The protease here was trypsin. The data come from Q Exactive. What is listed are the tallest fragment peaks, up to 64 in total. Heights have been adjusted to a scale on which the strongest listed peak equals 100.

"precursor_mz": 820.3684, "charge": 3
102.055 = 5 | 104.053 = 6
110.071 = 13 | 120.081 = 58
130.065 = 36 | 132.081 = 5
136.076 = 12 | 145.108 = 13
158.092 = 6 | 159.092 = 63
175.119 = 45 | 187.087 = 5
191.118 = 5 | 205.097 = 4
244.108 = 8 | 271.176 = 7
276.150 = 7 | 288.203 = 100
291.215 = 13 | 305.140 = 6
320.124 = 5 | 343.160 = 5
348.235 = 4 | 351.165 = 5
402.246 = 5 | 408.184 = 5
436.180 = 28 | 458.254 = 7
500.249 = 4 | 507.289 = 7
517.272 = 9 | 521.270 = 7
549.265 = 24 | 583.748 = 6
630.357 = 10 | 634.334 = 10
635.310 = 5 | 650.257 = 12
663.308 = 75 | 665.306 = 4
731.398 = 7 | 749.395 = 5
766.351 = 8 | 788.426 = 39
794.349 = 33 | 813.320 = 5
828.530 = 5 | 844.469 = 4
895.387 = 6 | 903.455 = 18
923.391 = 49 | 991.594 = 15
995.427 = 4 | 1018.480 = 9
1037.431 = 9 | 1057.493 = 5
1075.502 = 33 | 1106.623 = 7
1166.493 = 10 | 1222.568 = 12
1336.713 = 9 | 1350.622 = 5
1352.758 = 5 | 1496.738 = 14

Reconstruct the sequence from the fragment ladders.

Precursor: m/z 820.3684; charge: 3+; neutral mass: 2458.083 Da.

From a start of water plus a proton (19.018), the y ions read from the C-terminal end:
y1 175.119: +156.101 = R
y2 288.203: +113.084 = L/I
y4 517.272: +229.069 = a gap that could be D + N
y5 630.357: +113.085 = L/I
y6 731.398: +101.041 = T
y7 788.426: +57.028 = G
y8 903.455: +115.029 = D
y9 1018.480: +115.025 = D
y10 1075.502: +57.022 = G
y11 1222.568: +147.066 = F
y? 1350.622: +128.054 = a gap that could be Q, or A + G
Gap from the last y ion to MH+: 1108.47 = a stretch of undetermined residues

The b ions, taken from the N-terminus, build up from a proton (1.007):
b1 276.150: +275.143 = M with the terminal +144.10
b2 436.180: +160.030 = C(+57.02)
b3 549.265: +113.085 = L/I
b4 663.308: +114.043 = N
b5 794.349: +131.041 = M
b6 923.391: +129.042 = E
b8 1166.493: +243.102 = a gap that could be D + Q, or E + N, or G + W

Joining the ladders at b 923.391 and y 1350.622: 186.08 = W
Joining the ladders at b 1166.493 and y 1350.622: 57.02 = G
Joining the ladders at b 1166.493 and y 1222.568: 71.04 = A

Combined: (itraq4)-MC(cam)LNMEWGAFGDDGTL[gap 229.069]LR. These steps give only the mass of each gap. L is written for L/I.

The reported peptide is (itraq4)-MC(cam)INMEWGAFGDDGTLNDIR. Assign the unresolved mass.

The gap of 229.069 is ND, calculated 229.070.
The peptide's calculated mass is 2458.084 Da.

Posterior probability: 99%
Peak labels: 102.06 imm(E) | 104.05 imm(M) | 120.08 imm(F) | 145.11 intact tag | 158.09 y1-NH3 | 159.09 imm(W) | 175.12 y1 | 205.10 int. FG | 244.11 int. WG | 271.18 y2-NH3 | 276.15 b1 | 288.20 y2 | 320.12 int. FGD | 343.16 int. LND | 408.18 a2 | 436.18 b2 | 500.25 y4-NH3 | 517.27 y4 | 521.27 a3 | 549.27 b3 | 630.36 y5 | 635.31 a4 | 663.31 b4 | 731.40 y6 | 766.35 a5 | 788.43 y7 | 794.35 b5 | 903.46 y8 | 923.39 b6 | 1018.48 y9 | 1057.49 y10-H2O | 1075.50 y10 | 1166.49 b8 | 1222.57 y11 | 1350.62 y13